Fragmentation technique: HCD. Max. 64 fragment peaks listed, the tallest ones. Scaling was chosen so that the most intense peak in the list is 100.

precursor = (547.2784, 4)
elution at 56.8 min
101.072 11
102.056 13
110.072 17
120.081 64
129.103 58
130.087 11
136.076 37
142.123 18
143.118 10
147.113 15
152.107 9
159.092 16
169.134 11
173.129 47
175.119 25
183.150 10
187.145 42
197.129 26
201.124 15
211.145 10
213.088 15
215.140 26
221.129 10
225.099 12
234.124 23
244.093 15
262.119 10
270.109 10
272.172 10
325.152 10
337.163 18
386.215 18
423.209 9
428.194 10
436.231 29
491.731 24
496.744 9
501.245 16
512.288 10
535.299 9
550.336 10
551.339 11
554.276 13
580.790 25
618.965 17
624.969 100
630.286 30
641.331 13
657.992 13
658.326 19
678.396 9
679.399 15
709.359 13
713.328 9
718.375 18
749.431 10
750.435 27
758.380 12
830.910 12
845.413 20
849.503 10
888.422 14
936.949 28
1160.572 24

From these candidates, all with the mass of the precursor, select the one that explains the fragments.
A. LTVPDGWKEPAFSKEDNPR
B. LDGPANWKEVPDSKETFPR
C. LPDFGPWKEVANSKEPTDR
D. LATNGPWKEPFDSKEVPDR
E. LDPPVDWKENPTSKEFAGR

Which one? A, LTVPDGWKEPAFSKEDNPR. Match counts for b and y ions: 19 for A, 2 for B, 2 for C, 1 for D and 1 for E.

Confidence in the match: almost certain
Ions assigned: 175.119 is y1, 272.172 is y2, 386.215 is y3, 501.245 is y4, 630.286 is y5, 758.380 is y6, 845.413 is y7, 423.209 is y7 2+, 496.744 is y8 2+, 1160.572 is y10, 580.790 is y10 2+, 709.359 is y12 2+, 830.910 is y14 2+, 554.276 is y14 3+, 888.422 is y15 2+, 936.949 is y16 2+, 624.969 is y16 3+, 657.992 is y17 3+, 215.140 is b2, 197.129 is b2-H2O, 187.145 is a2, 173.129 is internal TV-CO, 201.124 is internal TV, 213.088 is internal PD, 270.109 is internal PDG, 713.328 is internal PDGWKE, 102.056 is Imm-E, 120.081 is Imm-F, 159.092 is Imm-W, 658.326 is y17 3+ isotope